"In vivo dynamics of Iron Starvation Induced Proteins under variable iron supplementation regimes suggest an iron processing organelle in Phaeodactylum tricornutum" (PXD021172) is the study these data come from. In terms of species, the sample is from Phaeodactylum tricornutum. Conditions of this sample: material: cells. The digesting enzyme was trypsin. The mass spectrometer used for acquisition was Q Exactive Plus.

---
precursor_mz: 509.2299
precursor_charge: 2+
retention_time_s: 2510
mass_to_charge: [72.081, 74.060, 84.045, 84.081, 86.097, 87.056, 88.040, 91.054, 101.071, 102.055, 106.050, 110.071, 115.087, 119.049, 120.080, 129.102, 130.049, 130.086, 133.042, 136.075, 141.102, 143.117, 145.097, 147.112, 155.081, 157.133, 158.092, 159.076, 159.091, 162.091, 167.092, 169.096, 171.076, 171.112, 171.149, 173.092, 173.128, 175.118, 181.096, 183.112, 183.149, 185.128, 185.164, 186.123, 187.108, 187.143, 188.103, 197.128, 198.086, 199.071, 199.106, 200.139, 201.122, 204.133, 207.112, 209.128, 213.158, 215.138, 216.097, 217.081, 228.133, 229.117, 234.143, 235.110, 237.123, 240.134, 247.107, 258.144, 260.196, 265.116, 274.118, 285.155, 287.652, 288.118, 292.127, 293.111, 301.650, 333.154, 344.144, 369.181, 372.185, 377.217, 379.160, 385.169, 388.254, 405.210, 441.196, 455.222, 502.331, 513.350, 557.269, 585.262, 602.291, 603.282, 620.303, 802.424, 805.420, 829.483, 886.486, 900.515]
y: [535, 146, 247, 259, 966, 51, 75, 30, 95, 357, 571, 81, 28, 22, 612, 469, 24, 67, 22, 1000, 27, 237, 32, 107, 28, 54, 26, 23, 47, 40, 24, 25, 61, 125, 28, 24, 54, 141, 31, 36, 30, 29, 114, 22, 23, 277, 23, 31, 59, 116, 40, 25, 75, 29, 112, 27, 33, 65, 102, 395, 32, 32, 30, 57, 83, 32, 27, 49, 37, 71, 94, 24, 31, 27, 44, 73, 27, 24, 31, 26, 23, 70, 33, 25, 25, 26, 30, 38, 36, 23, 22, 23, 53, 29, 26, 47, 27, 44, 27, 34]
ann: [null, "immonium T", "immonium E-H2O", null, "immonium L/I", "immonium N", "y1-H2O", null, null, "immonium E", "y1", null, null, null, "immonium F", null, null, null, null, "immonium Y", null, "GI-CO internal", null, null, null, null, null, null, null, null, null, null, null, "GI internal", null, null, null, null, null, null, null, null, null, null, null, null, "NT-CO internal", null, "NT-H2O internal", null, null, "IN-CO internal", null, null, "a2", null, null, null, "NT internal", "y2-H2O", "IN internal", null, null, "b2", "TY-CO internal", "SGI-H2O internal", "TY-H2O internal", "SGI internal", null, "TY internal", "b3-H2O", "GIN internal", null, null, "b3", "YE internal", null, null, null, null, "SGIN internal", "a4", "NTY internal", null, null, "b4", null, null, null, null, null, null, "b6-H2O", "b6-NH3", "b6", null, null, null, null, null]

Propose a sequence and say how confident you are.
FSGINTYES
Certainty: highly likely, 90%

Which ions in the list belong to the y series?
y1.

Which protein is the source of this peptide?
Photosystem I reaction center subunit II (psaD, A0A6B9XSC4), residues 131 to 139.

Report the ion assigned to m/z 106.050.
What appears at m/z 106.050 is y1, namely the last residue (S), charge 1+.

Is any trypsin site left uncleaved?
It has none.